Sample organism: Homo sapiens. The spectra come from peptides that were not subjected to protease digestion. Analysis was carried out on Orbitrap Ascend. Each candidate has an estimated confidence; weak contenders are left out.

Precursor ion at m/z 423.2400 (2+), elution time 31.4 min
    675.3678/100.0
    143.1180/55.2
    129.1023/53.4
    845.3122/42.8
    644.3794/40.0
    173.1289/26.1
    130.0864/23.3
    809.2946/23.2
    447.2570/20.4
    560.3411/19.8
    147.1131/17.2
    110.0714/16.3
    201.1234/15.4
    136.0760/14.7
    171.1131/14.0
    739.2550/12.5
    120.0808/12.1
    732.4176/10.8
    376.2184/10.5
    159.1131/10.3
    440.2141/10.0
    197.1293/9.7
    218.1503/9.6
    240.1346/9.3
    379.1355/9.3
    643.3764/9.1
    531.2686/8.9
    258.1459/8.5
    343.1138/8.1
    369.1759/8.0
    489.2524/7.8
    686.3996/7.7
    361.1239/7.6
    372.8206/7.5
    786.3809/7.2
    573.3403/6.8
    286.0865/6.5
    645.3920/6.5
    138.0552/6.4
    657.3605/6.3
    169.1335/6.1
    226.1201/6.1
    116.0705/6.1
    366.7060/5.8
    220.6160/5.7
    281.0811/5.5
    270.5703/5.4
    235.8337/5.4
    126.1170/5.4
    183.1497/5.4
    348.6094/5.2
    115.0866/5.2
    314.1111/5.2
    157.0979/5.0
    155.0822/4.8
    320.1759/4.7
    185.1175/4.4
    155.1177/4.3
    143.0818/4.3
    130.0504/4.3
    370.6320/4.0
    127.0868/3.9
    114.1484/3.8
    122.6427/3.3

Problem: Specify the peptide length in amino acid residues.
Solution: 9 amino acid residues.

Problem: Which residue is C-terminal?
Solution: Residue: lysine (K).

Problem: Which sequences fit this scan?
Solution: AVDIASAAK
Certainty: 95%

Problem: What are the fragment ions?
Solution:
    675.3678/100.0 y7
    143.1180/55.2 a2
    129.1023/53.4 y1-H2O
    845.3122/42.8 unknown
    644.3794/40.0 unknown
    173.1289/26.1 unknown
    130.0864/23.3 y1-NH3
    809.2946/23.2 unknown
    447.2570/20.4 y5
    560.3411/19.8 y6
    147.1131/17.2 y1
    110.0714/16.3 unknown
    201.1234/15.4 y2-NH3
    136.0760/14.7 unknown
    171.1131/14.0 b2
    739.2550/12.5 unknown
    120.0808/12.1 unknown
    732.4176/10.8 unknown
    376.2184/10.5 y4
    159.1131/10.3 unknown
    440.2141/10.0 unknown
    197.1293/9.7 unknown
    218.1503/9.6 y2
    240.1346/9.3 unknown
    379.1355/9.3 unknown
    643.3764/9.1 unknown
    531.2686/8.9 unknown
    258.1459/8.5 a3
    343.1138/8.1 unknown
    369.1759/8.0 unknown
    489.2524/7.8 unknown
    686.3996/7.7 unknown
    361.1239/7.6 unknown
    372.8206/7.5 unknown
    786.3809/7.2 unknown
    573.3403/6.8 unknown
    286.0865/6.5 unknown
    645.3920/6.5 unknown
    138.0552/6.4 unknown
    657.3605/6.3 y7-H2O
    169.1335/6.1 unknown
    226.1201/6.1 unknown
    116.0705/6.1 unknown
    366.7060/5.8 unknown
    220.6160/5.7 unknown
    281.0811/5.5 unknown
    270.5703/5.4 unknown
    235.8337/5.4 unknown
    126.1170/5.4 unknown
    183.1497/5.4 unknown
    348.6094/5.2 unknown
    115.0866/5.2 unknown
    314.1111/5.2 unknown
    157.0979/5.0 unknown
    155.0822/4.8 unknown
    320.1759/4.7 unknown
    185.1175/4.4 unknown
    155.1177/4.3 unknown
    143.0818/4.3 unknown
    130.0504/4.3 unknown
    370.6320/4.0 unknown
    127.0868/3.9 unknown
    114.1484/3.8 unknown
    122.6427/3.3 unknown

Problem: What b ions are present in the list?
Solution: b2.

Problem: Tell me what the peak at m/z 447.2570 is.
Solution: mz=447.2570; ion=y5; description=the last 5 residues (ASAAK), charge 1+